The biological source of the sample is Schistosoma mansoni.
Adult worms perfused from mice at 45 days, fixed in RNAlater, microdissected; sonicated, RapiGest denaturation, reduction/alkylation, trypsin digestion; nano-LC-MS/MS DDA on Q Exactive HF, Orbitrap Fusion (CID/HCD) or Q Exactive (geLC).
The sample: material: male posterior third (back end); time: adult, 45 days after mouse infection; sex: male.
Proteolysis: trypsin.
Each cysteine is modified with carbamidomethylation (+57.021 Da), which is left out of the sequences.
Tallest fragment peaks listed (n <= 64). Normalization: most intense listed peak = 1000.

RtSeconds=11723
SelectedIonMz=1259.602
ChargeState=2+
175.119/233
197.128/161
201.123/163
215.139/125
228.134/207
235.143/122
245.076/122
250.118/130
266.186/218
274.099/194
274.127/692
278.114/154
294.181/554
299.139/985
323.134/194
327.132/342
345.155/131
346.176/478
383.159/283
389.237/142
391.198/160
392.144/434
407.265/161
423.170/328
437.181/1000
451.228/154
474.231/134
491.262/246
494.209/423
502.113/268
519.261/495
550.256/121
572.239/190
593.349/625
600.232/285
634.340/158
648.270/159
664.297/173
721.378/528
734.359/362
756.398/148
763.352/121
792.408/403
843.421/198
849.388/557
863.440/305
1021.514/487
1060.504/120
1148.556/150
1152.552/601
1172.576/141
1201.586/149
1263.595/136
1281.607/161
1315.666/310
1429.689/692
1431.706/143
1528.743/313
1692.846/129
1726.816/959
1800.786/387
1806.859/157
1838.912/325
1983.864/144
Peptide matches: {"YYSGEINYVDLTEQSYWLFK": "90%"}
Modifications: none
Chemical formula: C120H164N24O36
Theoretical neutral mass: 2517.1740 Da
Bonds covered: 9 of 19
Measured neutral mass: 2517.189 Da
Residues whose order the peaks leave open: S3-E5, I6-Y8, D10-L11, T12-S15, F19-K20
Ions assigned:
  294.181 y2
  407.265 y3
  593.349 y4
  756.398 y5
  1201.586 y9
  1429.689 y11
  1528.743 y12
  327.132 b2
  600.232 b5
  299.139 a2
  391.198 int(INY)
Looks chimeric with: LCYVALDFEQEMGTAASSSALEK (2+, m/z 1260.59): y3 389.237, b3 437.181, y6 634.340, y8 792.408, y9 863.440, y11 1021.514, y12 1152.552, y17 1800.786